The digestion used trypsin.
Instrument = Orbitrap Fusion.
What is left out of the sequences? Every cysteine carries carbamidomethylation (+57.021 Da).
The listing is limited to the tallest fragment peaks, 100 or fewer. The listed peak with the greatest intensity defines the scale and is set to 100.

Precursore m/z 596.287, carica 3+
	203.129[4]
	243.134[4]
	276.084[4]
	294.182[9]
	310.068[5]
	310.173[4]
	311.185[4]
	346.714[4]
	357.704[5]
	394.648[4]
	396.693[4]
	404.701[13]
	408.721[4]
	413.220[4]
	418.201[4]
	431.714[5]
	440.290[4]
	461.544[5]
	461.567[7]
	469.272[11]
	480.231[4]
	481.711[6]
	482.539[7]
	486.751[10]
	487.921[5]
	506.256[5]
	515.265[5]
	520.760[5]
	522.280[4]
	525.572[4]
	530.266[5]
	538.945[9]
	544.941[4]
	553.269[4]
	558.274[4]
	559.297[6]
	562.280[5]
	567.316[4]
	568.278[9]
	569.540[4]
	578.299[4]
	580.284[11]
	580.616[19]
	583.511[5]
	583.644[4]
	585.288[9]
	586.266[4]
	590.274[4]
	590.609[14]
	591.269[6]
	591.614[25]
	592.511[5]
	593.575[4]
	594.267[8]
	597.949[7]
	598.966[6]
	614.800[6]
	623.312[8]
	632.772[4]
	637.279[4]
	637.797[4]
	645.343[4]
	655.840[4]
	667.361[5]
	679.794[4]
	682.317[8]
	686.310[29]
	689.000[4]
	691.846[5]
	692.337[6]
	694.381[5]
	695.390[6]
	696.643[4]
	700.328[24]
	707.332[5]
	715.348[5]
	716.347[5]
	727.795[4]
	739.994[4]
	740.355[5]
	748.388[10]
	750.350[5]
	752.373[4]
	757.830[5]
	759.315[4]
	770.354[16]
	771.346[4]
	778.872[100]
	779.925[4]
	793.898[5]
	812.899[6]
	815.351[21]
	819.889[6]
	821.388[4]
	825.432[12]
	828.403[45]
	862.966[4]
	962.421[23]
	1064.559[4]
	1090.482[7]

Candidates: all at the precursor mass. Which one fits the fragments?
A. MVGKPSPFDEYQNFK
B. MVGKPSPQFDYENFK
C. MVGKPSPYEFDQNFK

Final answer: B, MVGKPSPQFDYENFK.

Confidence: 0.99
Peak labels: y13^2 = 778.872 | y14^2 = 828.403 | y11^2 = 686.310 | y5 = 700.328 | y7 = 962.421 | y6 = 815.351 | y13-NH3^2 = 770.354 | p-NH3^3 = 590.609 | b8-NH3^2 = 404.701 | b8 = 825.432 | b9^2 = 486.751 | y2 = 294.182 | y9^2 = 594.267 | y5-H2O = 682.317 | y8 = 1090.482 | y14-NH3^2 = 819.889 | y7^2 = 481.711 | y12^2 = 750.350 | b8^2 = 413.220 | y10^2 = 637.797 | p-H2O^3 = 590.274